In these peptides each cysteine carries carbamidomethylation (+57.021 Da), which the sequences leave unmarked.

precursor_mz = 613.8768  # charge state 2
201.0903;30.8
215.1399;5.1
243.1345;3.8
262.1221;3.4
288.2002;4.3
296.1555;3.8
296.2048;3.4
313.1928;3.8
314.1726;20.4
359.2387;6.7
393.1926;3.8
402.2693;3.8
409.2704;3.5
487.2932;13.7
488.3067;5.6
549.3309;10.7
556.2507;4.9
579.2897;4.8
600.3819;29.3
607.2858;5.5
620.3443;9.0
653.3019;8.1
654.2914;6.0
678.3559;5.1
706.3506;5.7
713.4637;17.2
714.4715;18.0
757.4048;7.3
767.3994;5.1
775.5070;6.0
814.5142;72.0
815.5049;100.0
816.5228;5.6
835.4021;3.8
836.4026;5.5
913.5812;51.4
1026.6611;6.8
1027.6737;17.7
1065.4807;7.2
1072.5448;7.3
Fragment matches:
288.20 y_2 +IR
359.24 y_3 +A
487.29 y_4 +Q
600.38 y_5 +I
713.46 y_6 +L
814.51 y_7 +T
913.58 y_8 +V
1026.66 y_9 +L
201.09 b_2 +AE
314.17 b_3 +L
296.16 b_3-H2O
215.14 internal-TL
243.13 internal-EL
Best candidate: AELVTLIQAIR
Confidence: 99%
PTMs: none | Formula: C55H99N15O16 | Calculated mass: 1225.7394 Da | Share of listed intensity explained: 50% | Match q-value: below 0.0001 | Precursor neutral mass: 1225.739 Da

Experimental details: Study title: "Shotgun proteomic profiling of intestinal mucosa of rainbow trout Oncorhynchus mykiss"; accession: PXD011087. Sample organism: Oncorhynchus mykiss. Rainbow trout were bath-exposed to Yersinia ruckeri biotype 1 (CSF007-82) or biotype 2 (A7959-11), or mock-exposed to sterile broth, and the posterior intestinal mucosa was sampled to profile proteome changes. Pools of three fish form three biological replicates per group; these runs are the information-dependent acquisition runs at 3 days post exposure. Sample details: material: posterior intestinal mucosa; treatment: Yersinia ruckeri biotype 2 (A7959-11) bath exposure; time: 3 days post exposure; extract: FASP tryptic digest. Cleavage enzyme: trypsin. Spectrometer: TripleTOF 5600.